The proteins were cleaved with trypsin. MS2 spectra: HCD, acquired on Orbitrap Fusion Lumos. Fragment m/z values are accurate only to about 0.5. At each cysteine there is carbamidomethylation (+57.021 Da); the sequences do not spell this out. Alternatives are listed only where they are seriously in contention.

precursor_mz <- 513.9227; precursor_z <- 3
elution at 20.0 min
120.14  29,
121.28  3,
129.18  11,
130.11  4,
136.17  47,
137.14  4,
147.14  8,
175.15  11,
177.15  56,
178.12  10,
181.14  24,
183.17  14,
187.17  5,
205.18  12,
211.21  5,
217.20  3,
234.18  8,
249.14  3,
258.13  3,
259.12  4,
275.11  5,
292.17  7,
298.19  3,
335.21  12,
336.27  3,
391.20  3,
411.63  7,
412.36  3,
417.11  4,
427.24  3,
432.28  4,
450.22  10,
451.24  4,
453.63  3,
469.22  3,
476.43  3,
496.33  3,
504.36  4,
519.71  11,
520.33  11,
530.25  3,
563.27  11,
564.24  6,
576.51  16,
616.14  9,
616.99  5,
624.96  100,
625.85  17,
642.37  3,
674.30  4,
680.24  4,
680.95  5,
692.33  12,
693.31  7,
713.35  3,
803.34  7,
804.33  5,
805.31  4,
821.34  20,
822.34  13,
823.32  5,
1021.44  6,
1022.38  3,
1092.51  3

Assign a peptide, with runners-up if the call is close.
YQPLSEYEAQRR
Chance of being right: 0.99

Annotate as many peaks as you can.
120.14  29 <?>,
121.28  3 <?>,
129.18  11 <?>,
130.11  4 <?>,
136.17  47 <imm Y>,
137.14  4 <?>,
147.14  8 <?>,
175.15  11 <y1>,
177.15  56 <?>,
178.12  10 <?>,
181.14  24 <?>,
183.17  14 <?>,
187.17  5 <?>,
205.18  12 <?>,
211.21  5 <?>,
217.20  3 <?>,
234.18  8 <?>,
249.14  3 <?>,
258.13  3 <?>,
259.12  4 <?>,
275.11  5 <?>,
292.17  7 <b2>,
298.19  3 <?>,
335.21  12 <?>,
336.27  3 <?>,
391.20  3 <?>,
411.63  7 <?>,
412.36  3 <?>,
417.11  4 <?>,
427.24  3 <?>,
432.28  4 <?>,
450.22  10 <?>,
451.24  4 <?>,
453.63  3 <?>,
469.22  3 <?>,
476.43  3 <y7^2>,
496.33  3 <?>,
504.36  4 <?>,
519.71  11 <y8^2>,
520.33  11 <?>,
530.25  3 <y4>,
563.27  11 <?>,
564.24  6 <?>,
576.51  16 <y9^2>,
616.14  9 <y10-18^2 or y10-17^2>,
616.99  5 <?>,
624.96  100 <y10^2>,
625.85  17 <?>,
642.37  3 <y5-17>,
674.30  4 <?>,
680.24  4 <?>,
680.95  5 <?>,
692.33  12 <?>,
693.31  7 <?>,
713.35  3 <?>,
803.34  7 <?>,
804.33  5 <?>,
805.31  4 <?>,
821.34  20 <?>,
822.34  13 <?>,
823.32  5 <?>,
1021.44  6 <?>,
1022.38  3 <?>,
1092.51  3 <?>

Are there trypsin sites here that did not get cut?
1 missed, following R11.

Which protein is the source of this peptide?
DNA gyrase subunit A (gyrA, P0AES4), residues 551 to 562.

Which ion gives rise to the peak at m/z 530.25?
What appears at m/z 530.25 is y4, namely the last 4 residues (AQRR), charge 1+.

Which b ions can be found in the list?
b2.